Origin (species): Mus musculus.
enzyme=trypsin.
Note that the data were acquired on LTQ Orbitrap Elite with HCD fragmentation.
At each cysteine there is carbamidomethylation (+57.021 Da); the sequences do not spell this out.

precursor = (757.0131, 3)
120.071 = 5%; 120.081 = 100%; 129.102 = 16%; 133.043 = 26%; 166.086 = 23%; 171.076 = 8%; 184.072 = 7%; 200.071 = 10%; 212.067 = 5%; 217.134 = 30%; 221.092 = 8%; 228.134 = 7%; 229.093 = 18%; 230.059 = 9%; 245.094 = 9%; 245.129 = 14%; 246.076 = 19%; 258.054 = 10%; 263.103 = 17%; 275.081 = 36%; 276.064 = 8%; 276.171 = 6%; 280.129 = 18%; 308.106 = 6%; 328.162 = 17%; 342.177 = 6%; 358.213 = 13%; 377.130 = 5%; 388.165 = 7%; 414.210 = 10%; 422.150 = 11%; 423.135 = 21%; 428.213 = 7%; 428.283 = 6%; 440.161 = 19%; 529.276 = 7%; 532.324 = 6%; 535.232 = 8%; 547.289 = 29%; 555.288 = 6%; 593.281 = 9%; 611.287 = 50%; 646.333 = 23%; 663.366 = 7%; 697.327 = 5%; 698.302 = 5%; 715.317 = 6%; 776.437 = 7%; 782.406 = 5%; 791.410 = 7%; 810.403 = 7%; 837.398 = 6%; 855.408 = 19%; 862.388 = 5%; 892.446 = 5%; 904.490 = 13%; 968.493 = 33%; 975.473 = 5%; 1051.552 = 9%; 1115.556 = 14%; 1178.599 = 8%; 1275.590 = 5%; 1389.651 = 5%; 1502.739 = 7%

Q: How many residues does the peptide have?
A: Length: 18 residues.

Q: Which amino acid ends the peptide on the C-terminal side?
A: Phenylalanine [F].

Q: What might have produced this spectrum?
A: KFSTM(+15.99)PFLFCNINNVCNF
ID confidence: high, 99%
Close rivals: -

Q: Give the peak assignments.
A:
Imm-F	120.081
b5	611.287
CN internal	275.081
b8	968.493
PF-CO internal	217.134
b5-CH4SO	547.289
Imm-C(cam)	133.043
y1	166.086
y3-NH3	423.135
y3	440.161
b7	855.408
y2	280.129
NN internal	229.093
NNV internal	328.162
y2-NH3	263.103
PF internal	245.129
b9	1115.556
PFL internal	358.213
b8-CH4SO	904.490
y3-H2O	422.150
b5-H2O	593.281
M(+15.99)P internal	245.094
LFCN internal	535.232
NI internal	228.134
CNI internal	388.165
b7(2+)	428.213
b7-CH4SO	791.410
NIN internal	342.177
b7-H2O	837.398
FC internal	308.106
b2	276.171
b10	1275.590

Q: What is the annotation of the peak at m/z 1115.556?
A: m/z 1115.556 corresponds to b9, i.e. the first 9 residues (KFSTMPFLF), charge 1+.

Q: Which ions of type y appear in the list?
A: y1, y2 and y3.